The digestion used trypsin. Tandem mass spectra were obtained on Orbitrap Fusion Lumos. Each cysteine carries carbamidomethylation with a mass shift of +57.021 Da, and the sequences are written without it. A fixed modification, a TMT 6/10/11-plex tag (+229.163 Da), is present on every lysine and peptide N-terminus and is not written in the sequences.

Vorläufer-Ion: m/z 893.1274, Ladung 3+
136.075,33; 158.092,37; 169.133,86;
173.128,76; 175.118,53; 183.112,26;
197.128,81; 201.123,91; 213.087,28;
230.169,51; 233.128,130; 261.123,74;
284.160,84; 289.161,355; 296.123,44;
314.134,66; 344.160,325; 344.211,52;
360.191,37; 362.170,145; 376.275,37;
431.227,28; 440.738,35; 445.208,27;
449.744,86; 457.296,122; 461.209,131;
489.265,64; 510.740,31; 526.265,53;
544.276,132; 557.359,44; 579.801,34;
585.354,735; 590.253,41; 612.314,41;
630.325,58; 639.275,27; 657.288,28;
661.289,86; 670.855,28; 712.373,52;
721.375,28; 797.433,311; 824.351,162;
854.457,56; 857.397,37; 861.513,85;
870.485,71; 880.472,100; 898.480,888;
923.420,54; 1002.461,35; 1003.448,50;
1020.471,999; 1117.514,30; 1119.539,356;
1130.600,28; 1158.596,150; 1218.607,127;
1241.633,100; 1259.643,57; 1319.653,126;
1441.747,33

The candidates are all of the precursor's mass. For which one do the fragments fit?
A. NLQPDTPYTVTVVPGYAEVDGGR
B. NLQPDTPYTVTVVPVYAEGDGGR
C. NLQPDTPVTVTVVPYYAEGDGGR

B
Compare the matched b and y ions: 15 for A, 19 for B and 11 for C.

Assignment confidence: confident, 99%
Matched peaks: 136.08 (imm(Y)); 158.09 (y1-NH3); 169.13 (int. VP-CO); 173.13 (int. TV-CO); 175.12 (y1); 183.11 (int. TV-H2O); 197.13 (int. VP); 201.12 (int. TV); 213.09 (int. PD); 230.17 (cleaved tag); 233.13 (int. PY-CO); 261.12 (int. PY); 289.16 (y3); 296.12 (int. PDT-H2O); 314.13 (int. PDT); 344.16 (int. TPY-H2O); 344.21 (b1); 360.19 (int. PVY); 362.17 (int. TPY); 431.23 (int. PVYA); 457.30 (b2); 461.21 (y5); 510.74 (y10^2+); 557.36 (a3); 585.35 (b3); 590.25 (y6); 661.29 (y7); 797.43 (b5); 824.35 (y8); 870.49 (a6); 880.47 (b6-H2O); 898.48 (b6); 923.42 (y9); 1002.46 (y10-H2O); 1003.45 (y10-NH3); 1020.47 (y10); 1119.54 (y11); 1130.60 (a8); 1158.60 (b8); 1218.61 (y12); 1241.63 (b9-H2O); 1259.64 (b9); 1319.65 (y13); 1441.75 (b11-H2O)